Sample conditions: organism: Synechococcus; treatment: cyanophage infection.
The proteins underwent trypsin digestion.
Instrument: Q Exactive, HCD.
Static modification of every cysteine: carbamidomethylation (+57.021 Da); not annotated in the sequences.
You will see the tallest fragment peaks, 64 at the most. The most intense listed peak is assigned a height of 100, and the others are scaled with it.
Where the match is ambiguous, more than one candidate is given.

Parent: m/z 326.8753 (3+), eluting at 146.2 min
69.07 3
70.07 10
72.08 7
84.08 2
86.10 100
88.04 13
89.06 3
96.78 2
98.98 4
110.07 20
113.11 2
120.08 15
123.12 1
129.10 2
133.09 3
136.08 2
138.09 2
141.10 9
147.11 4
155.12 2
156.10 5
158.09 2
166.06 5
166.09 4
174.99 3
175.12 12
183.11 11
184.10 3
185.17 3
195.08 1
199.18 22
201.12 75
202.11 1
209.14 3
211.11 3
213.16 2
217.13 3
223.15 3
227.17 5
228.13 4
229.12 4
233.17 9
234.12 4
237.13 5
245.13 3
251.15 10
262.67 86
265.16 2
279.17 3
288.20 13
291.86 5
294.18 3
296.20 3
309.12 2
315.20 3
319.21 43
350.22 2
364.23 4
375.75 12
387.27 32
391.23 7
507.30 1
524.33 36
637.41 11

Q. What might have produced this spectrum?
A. DLILHVIR - confident, 99%

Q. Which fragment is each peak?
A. {"175.12": "y1+ +R", "288.20": "y2+ +I", "387.27": "y3+ +V", "524.33": "y4+ +H", "262.67": "y4++", "637.41": "y5+ +L", "319.21": "y5++", "375.75": "y6++ +I", "229.12": "b2+ +DL", "158.09": "y1-NH3+", "507.30": "y4-NH3+", "211.11": "b2-H2O+", "88.04": "a1+", "201.12": "a2+", "185.17": "internal VI-CO", "199.18": "internal LI-CO", "209.14": "internal HV-CO", "213.16": "internal VI", "223.15": "internal LH-CO", "227.17": "internal LI", "237.13": "internal HV", "251.15": "internal LH", "350.22": "internal LHV", "364.23": "internal ILH", "72.08": "imm. V", "86.10": "imm. L/I", "110.07": "imm. H"}

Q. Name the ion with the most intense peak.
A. What appears at m/z 86.10 is imm. L/I, namely the immonium ion of leucine or isoleucine.

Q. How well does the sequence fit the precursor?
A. The theoretical m/z is 326.8747, which gives an error of +1.9 ppm.

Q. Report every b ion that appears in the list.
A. b2.

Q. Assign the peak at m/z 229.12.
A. m/z 229.12 corresponds to b2+, i.e. the first 2 residues (DL), charge 1+.